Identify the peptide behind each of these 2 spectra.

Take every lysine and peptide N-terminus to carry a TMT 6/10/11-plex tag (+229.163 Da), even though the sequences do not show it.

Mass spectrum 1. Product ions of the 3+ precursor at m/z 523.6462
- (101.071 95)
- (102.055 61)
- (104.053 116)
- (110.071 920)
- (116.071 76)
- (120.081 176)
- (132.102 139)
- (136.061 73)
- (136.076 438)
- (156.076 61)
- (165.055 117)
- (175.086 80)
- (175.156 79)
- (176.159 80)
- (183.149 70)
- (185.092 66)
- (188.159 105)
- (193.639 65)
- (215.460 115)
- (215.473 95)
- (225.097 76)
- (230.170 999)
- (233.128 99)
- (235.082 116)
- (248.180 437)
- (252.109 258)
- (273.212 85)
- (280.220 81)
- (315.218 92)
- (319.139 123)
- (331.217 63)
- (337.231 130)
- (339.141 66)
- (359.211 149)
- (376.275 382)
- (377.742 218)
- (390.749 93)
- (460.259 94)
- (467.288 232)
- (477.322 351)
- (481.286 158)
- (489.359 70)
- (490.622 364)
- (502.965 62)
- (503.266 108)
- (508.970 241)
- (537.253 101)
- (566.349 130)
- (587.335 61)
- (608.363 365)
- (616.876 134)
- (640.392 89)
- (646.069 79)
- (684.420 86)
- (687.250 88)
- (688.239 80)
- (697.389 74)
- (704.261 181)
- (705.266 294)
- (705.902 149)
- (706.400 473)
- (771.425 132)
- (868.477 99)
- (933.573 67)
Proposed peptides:
  RITTPYMTK (confidence 99%)
Peak identities: [(376.275, "y1+ +K"), (477.322, "y2+ +T"), (608.363, "y3+ +M"), (771.425, "y4+ +Y"), (868.477, "y5+ +P"), (193.639, "b1++ +R"), (481.286, "b6++"), (684.420, "b4-NH3+"), (390.749, "b5-H2O++"), (104.053, "imm M"), (136.076, "imm Y"), (230.170, "cleaved tag")]

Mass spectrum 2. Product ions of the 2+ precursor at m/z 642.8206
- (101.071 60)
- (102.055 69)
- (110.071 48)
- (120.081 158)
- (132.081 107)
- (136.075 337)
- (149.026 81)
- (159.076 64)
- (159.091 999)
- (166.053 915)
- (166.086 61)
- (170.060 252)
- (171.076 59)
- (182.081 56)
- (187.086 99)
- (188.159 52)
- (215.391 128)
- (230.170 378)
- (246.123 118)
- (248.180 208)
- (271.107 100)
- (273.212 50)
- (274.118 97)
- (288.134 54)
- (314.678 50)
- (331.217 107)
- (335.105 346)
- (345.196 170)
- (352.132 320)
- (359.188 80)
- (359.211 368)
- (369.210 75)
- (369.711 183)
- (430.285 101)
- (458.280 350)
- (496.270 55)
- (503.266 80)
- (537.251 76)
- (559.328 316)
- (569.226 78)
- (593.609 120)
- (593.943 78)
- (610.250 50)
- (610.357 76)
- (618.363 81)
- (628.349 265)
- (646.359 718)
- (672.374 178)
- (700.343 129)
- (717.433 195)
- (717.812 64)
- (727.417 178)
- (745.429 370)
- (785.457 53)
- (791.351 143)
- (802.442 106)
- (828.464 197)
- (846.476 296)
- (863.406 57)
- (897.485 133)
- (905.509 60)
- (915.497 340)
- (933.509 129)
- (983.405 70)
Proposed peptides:
  EVTSVTSWM[Oxidation] (confidence 98%)
Peak identities: [(166.053, "y1+ +M[Oxidation]"), (352.132, "y2+ +W"), (359.211, "b1+ +E"), (458.280, "b2+ +V"), (559.328, "b3+ +T"), (646.359, "b4+ +S"), (745.429, "b5+ +V"), (846.476, "b6+ +T"), (933.509, "b7+ +S"), (288.134, "y2-CH4SO+"), (628.349, "b4-H2O+"), (727.417, "b5-H2O+"), (828.464, "b6-H2O+"), (915.497, "b7-H2O+"), (331.217, "a1+"), (430.285, "a2+"), (618.363, "a4+"), (717.433, "a5+"), (905.509, "a7+"), (246.123, "internal SW-CO"), (274.118, "internal SW"), (102.055, "imm E"), (159.091, "imm W"), (230.170, "cleaved tag")]

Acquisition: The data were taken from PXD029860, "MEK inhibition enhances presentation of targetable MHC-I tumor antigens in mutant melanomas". Species: Homo sapiens. Experimental condition: strain: SK-MEL-2; material: melanoma cells. Enzymatic digestion was performed using trypsin. Fragmentation by HCD; spectra measured on Orbitrap Exploris 480.